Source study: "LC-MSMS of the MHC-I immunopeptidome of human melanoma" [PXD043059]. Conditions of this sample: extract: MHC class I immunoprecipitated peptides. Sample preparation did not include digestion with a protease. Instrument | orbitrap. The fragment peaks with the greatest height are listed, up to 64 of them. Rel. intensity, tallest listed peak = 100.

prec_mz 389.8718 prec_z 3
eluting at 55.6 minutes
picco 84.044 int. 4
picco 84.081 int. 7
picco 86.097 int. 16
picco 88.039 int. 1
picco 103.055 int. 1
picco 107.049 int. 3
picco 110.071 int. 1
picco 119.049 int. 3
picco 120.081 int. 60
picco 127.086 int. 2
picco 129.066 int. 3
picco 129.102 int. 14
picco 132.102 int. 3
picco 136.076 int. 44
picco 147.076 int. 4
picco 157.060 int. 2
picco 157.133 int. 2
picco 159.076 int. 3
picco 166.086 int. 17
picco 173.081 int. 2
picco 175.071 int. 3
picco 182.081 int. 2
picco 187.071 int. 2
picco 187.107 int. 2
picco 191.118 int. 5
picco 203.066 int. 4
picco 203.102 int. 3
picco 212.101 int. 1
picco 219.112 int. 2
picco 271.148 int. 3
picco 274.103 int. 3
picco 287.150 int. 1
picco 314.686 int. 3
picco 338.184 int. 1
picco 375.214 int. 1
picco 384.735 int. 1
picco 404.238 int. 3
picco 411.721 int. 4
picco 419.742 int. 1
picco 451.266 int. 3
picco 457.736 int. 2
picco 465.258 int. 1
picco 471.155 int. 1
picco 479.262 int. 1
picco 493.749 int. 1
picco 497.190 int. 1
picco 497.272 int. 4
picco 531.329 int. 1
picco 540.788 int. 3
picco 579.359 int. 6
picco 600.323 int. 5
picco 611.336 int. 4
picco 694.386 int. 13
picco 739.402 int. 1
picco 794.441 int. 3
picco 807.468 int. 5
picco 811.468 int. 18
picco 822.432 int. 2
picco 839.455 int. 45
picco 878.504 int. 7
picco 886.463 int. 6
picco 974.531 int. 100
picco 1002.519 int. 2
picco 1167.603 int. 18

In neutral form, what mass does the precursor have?
It is 1166.594 Da, since (m/z − 1.00728) × 3 gives that value.

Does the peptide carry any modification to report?
Modifications to report: none.

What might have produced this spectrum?
SSDALDKIRY
Confidence: 0.99

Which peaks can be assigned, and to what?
[(182.08, "y1"), (338.18, "y2"), (451.27, "y3"), (579.36, "y4"), (694.39, "y5"), (807.47, "y6"), (404.24, "y6++"), (878.50, "y7"), (497.27, "y8++"), (540.79, "y9++"), (175.07, "b2"), (157.06, "b2-H2O"), (147.08, "a2"), (1167.60, "precursor"), (274.10, "int(SDA)"), (84.08, "imm K-NH3"), (86.10, "imm L/I"), (88.04, "imm D"), (136.08, "imm Y")]

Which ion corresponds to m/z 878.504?
Peak at m/z 878.504, assigned y7: the last 7 residues (ALDKIRY), charge 1+.

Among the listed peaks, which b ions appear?
b2.